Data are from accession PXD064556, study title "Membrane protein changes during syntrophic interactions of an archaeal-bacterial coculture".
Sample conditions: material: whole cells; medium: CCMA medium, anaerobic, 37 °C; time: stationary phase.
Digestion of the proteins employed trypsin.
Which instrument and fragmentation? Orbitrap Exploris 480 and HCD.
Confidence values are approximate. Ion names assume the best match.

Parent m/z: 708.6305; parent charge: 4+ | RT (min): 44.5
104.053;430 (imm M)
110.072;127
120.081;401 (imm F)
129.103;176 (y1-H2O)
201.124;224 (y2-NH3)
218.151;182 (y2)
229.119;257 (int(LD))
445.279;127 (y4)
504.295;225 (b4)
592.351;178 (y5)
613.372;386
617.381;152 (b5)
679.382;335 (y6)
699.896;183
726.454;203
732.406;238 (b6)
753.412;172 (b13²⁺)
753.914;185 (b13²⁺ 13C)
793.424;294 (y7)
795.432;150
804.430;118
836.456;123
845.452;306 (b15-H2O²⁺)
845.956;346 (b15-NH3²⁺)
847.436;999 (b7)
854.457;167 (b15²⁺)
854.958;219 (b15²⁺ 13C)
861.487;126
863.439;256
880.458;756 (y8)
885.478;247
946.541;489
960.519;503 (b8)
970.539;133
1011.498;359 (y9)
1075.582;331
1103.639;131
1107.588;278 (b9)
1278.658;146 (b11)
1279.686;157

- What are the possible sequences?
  {"RLAYLDDIFGNKVTTLMSNSFNIAK": "99%"}

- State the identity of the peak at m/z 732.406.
  The ion observed at m/z 732.406 is b6. It represents the first 6 residues (RLAYLD), charge 1+.

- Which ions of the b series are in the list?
  b4, b5, b6, b7, b8, b9, b11, b13 and b15.

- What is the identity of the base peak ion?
  Ion b7 is the peak at m/z 847.436: the first 7 residues (RLAYLDD), charge 1+.